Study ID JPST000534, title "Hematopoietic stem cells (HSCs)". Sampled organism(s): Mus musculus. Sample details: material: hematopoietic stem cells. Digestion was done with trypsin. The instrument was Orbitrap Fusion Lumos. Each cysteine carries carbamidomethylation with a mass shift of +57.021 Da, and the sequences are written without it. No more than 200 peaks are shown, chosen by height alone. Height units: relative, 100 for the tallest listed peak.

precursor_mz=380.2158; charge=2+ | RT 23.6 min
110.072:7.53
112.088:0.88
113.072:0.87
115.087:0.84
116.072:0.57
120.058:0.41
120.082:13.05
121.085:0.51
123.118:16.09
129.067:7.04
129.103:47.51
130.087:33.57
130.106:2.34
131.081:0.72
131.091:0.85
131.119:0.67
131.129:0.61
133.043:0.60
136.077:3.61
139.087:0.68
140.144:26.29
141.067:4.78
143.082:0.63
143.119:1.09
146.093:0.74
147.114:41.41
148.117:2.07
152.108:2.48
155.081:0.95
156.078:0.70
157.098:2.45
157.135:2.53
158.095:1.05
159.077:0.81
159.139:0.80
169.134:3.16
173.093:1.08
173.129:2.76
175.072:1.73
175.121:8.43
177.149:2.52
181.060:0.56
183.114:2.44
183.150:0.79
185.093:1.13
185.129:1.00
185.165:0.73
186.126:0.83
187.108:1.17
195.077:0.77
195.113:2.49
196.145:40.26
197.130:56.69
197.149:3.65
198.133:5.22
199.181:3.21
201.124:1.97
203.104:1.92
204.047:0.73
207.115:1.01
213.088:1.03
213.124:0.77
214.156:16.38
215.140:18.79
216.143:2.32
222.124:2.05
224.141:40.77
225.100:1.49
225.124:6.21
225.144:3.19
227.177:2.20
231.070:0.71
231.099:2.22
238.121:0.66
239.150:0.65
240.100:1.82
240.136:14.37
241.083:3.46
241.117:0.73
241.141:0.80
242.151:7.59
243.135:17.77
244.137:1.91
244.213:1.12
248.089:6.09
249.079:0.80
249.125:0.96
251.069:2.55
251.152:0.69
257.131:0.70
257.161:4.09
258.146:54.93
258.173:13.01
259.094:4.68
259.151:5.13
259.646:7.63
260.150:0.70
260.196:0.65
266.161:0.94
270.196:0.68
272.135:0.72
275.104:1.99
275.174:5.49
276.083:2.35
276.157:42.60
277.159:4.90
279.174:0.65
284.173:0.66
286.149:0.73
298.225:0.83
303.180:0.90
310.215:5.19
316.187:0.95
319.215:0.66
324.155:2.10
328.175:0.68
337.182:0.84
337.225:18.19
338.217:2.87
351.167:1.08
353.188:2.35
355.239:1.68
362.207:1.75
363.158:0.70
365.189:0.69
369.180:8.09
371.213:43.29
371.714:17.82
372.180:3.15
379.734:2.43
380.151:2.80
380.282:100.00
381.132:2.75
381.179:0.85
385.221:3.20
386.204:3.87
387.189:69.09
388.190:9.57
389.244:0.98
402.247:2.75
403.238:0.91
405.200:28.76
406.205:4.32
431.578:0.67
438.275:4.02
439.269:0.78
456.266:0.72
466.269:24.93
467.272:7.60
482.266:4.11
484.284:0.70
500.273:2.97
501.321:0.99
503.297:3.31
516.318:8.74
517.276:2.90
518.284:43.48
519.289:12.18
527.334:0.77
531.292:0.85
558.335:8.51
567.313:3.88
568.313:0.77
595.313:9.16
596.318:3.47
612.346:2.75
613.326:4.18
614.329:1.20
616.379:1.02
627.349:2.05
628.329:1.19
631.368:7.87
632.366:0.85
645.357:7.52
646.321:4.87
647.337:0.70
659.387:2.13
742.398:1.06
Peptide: IAGLEEK
Match probability: 0.80
Competing matches: anything else, probability 0.20
Precursor neutral mass: 758.417 Da
Interpreted peaks: 129.067 internal AG, 129.103 y_1-H2O, 130.087 y_1-NH3, 130.106 y_1-H2O 13C, 131.091 y_1-NH3 13C, 147.114 y_1, 148.117 y_1 13C, 157.135 a_2, 185.129 b_2, 214.156 a_3, 215.140 internal LE-CO, 216.143 internal LE-CO 13C, 224.141 b_3-H2O, 225.124 internal LE-H2O, 225.144 b_3-H2O 13C, 231.099 internal EE-CO, 241.083 internal EE-H2O, 242.151 b_3, 243.135 internal LE, 244.137 internal LE 13C, 258.146 y_2-H2O, 259.094 internal EE, 259.151 y_2-H2O 13C, 259.646 y_4++, 260.150 y_4++ 13C, 276.157 y_2, 277.159 y_2 13C, 337.225 b_4-H2O, 355.239 b_4, 371.213 prec-H2O++, 371.714 prec-H2O++ 13C, 372.180 internal LEE, 387.189 y_3-H2O, 388.190 y_3-H2O 13C, 405.200 y_3, 406.205 y_3 13C, 466.269 b_5-H2O, 467.272 b_5-H2O 13C, 484.284 b_5, 500.273 y_4-H2O, 518.284 y_4, 519.289 y_4 13C, 595.313 b_6-H2O, 596.318 b_6-H2O 13C, 613.326 b_6, 614.329 b_6 13C, 628.329 y_6-H2O